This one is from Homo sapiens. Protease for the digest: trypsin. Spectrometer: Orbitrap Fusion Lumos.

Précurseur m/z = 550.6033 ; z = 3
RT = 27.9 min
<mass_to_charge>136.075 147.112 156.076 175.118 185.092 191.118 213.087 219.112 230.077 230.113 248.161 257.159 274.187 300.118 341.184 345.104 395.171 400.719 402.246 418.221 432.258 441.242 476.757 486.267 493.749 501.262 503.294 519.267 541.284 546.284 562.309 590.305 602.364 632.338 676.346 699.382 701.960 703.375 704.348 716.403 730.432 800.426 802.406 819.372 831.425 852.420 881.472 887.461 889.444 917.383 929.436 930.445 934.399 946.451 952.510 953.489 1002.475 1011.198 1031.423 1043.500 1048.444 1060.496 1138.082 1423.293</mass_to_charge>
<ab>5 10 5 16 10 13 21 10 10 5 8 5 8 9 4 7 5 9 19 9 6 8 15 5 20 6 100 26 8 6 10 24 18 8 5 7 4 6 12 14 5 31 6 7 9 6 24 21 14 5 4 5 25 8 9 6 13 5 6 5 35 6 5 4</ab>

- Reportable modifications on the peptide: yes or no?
  No, none.

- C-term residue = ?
  R, arginine.

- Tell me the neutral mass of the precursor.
  Computed: 1648.788 Da. Method: (m/z − 1.00728) × 3.

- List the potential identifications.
  1) RFNTANDDNVTQVR (confidence 0.99)

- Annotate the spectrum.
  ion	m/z
y1	175.118
int. ND	230.077
int. TQ	230.113
y2-NH3	257.159
y2	274.187
int. NDD	345.104
y3	402.246
b3	418.221
y4-NH3	486.267
b4-H2O	501.262
y4	503.294
b4	519.267
a5	562.309
b5	590.305
y5	602.364
y6-NH3	699.382
b6	704.348
y6	716.403
b7	819.372
y7	831.425
b8-NH3	917.383
y8-NH3	929.436
y8-NH3 M+1	930.445
b8	934.399
y8	946.451
b9-NH3	1031.423
b9	1048.444
y9	1060.496

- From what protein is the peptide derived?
  Catalase (CAT, P04040), residues 431 to 444.

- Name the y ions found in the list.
  y1, y2, y3, y4, y5, y6, y7, y8 and y9.

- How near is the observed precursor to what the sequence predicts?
  The calculated m/z comes out at 550.6045, for an error of -2.2 ppm.

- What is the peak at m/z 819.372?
  m/z: 819.372 | Ion: b7 | Description: the first 7 residues (RFNTAND), charge 1+